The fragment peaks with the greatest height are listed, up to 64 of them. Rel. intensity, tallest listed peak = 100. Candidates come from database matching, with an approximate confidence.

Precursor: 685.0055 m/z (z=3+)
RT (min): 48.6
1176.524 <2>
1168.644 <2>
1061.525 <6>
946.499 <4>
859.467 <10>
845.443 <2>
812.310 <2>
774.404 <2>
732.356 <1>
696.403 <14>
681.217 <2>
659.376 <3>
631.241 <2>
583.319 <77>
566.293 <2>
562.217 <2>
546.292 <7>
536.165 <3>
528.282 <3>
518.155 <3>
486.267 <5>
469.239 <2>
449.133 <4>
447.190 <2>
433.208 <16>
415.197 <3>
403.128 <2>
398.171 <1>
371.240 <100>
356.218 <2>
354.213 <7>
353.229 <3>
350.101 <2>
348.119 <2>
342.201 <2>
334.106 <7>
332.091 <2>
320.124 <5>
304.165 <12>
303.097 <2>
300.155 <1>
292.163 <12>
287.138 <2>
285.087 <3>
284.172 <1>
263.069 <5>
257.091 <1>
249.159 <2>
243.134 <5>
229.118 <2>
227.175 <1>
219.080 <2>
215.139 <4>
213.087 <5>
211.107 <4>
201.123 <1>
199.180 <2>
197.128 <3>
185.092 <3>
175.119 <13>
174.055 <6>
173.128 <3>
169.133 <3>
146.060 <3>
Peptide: IW[Trp->Kynurenin]ELIDAM[Oxidation]DSYIPDPVR (prob. 90%)
Molecular formula: C92H141N21O30S
Theoretical neutral mass: 2051.9874 Da
Matched intensity: 89%
Cleavages seen: 14 of 16
Protein match: Elongation factor Tu (tuf, B5Y989)
Precursor neutral mass: 2051.995 Da
Explained peaks:
1176.524 <2> <b10-H2O>
1168.644 <2> <unassigned>
1061.525 <6> <y9>
946.499 <4> <y8>
859.467 <10> <y7>
845.443 <2> <b7>
812.310 <2> <unassigned>
774.404 <2> <b6>
732.356 <1> <unassigned>
696.403 <14> <y6>
681.217 <2> <unassigned>
659.376 <3> <b5>
631.241 <2> <unassigned>
583.319 <77> <y5>
566.293 <2> <y5-NH3>
562.217 <2> <unassigned>
546.292 <7> <b4>
536.165 <3> <unassigned>
528.282 <3> <b4-H2O>
518.155 <3> <unassigned>
486.267 <5> <y4>
469.239 <2> <y4-NH3>
449.133 <4> <internal DAM[Oxidation]D>
447.190 <2> <internal IDAM[Oxidation]>
433.208 <16> <b3>
415.197 <3> <b3-H2O>
403.128 <2> <unassigned>
398.171 <1> <unassigned>
371.240 <100> <y3>
356.218 <2> <internal ELI>
354.213 <7> <y3-NH3>
353.229 <3> <y3-H2O>
350.101 <2> <internal M[Oxidation]DS>
348.119 <2> <unassigned>
342.201 <2> <internal LID>
334.106 <7> <internal DAM[Oxidation]>
332.091 <2> <internal M[Oxidation]DS-H2O>
320.124 <5> <internal W[Trp->Kynurenin]E>
304.165 <12> <b2>
303.097 <2> <unassigned>
300.155 <1> <internal IDA>
292.163 <12> <y5++>
287.138 <2> <unassigned>
285.087 <3> <unassigned>
284.172 <1> <unassigned>
263.069 <5> <internal M[Oxidation]D>
257.091 <1> <unassigned>
249.159 <2> <unassigned>
243.134 <5> <internal EL>
229.118 <2> <internal ID>
227.175 <1> <internal LI>
219.080 <2> <internal AM[Oxidation]>
215.139 <4> <internal EL-CO>
213.087 <5> <internal PD>
211.107 <4> <unassigned>
201.123 <1> <internal ID-CO>
199.180 <2> <internal LI-CO>
197.128 <3> <internal PV>
185.092 <3> <internal PD-CO>
175.119 <13> <y1>
174.055 <6> <unassigned>
173.128 <3> <unassigned>
169.133 <3> <internal PV-CO>
146.060 <3> <unassigned>

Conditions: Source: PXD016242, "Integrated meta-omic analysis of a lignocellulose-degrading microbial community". Proteins were cut into peptides with trypsin. Fragment spectra were generated by HCD and measured on Q Exactive.